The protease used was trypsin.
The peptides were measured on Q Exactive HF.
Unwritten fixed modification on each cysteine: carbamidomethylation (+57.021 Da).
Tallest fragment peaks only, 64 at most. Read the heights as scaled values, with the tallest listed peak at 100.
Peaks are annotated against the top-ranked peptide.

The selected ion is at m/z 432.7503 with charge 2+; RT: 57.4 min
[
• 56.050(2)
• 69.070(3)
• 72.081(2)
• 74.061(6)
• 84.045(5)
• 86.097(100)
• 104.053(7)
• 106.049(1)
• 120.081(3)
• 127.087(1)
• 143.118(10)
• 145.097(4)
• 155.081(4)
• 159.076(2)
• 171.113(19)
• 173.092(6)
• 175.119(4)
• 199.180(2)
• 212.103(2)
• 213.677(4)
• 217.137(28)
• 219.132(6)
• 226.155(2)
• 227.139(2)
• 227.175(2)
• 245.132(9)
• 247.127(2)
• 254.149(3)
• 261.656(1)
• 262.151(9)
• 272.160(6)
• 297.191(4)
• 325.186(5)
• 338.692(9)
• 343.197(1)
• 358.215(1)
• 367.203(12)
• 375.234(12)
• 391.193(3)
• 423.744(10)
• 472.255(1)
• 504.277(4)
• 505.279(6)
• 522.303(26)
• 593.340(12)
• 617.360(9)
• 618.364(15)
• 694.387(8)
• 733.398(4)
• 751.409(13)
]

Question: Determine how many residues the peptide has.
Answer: The peptide is 8 residues long.

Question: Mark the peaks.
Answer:
175.119	y1 +R
262.151	y2 +S
375.234	y3 +L
522.303	y4 +F
261.656	y4++
593.340	y5 +A
694.387	y6 +T
751.409	y7 +G
171.113	b2 +IG
272.160	b3 +T
343.197	b4 +A
505.279	y4-NH3
338.692	y6-H2O++
733.398	y7-H2O
367.203	y7-H2O++
254.149	b3-H2O
325.186	b4-H2O
472.255	b5-H2O
143.118	a2
423.744	p-H2O++
145.097	TA-CO internal
155.081	TA-H2O internal
159.076	GT internal
173.092	TA internal
74.061	imm(T)
86.097	imm(L/I)
120.081	imm(F)

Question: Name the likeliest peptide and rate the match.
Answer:
* IGTAFLSR: 99%
Likely also present: MILIESR (2+), giving b2 245.132, b3 358.215, y3 391.193, y4 504.277, y5 617.360